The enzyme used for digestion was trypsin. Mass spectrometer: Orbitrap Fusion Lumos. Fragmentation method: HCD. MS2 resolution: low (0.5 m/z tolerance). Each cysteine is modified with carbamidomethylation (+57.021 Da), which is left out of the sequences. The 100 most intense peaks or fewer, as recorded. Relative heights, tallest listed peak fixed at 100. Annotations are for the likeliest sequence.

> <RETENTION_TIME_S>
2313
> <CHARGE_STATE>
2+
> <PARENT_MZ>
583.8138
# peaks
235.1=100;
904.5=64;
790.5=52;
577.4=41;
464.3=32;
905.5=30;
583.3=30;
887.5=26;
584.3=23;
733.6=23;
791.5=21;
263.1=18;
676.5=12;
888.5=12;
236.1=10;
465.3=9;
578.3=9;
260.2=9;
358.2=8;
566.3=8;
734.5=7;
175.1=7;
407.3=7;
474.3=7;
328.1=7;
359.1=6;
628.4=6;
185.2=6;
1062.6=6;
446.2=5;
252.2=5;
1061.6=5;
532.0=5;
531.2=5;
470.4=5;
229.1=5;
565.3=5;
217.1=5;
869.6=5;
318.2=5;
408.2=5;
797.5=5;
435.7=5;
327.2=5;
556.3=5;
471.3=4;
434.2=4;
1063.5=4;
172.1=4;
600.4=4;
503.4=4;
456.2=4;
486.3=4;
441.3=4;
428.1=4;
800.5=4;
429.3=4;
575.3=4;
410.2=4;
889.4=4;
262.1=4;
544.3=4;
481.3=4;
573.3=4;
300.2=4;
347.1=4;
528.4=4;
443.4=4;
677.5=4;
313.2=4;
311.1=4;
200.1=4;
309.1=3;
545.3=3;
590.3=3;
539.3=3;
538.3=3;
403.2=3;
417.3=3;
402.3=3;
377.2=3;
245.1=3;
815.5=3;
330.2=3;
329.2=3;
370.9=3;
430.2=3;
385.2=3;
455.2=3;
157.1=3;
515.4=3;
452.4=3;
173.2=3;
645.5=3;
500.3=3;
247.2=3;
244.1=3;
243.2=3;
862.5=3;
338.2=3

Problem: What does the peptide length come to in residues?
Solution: The peptide is 11 residues long.

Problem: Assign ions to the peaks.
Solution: y2 (260.2), y3 (407.3), y4 (464.3), y5 (577.4), y6 (676.5), y7 (733.6), y8 (790.5), y9 (904.5), b2 (263.1), b3 (377.2), b4 (434.2), b6 (590.3), y2-NH3 (243.2), y9-NH3 (887.5), b2-H2O (245.1), b6-NH3 (573.3), a2 (235.1), y4 isotope (465.3), y5 isotope (578.3), y6 isotope (677.5), y7 isotope (734.5), y8 isotope (791.5), y9-NH3 isotope (888.5), y9 isotope (905.5)

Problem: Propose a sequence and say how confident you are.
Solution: DFNGGVIGFIK (99%)

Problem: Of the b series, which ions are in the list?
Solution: b2, b3, b4 and b6.

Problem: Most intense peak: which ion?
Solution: The annotation at m/z 235.1 is a2, which stands for the first 2 residues (DF), charge 1+, minus CO.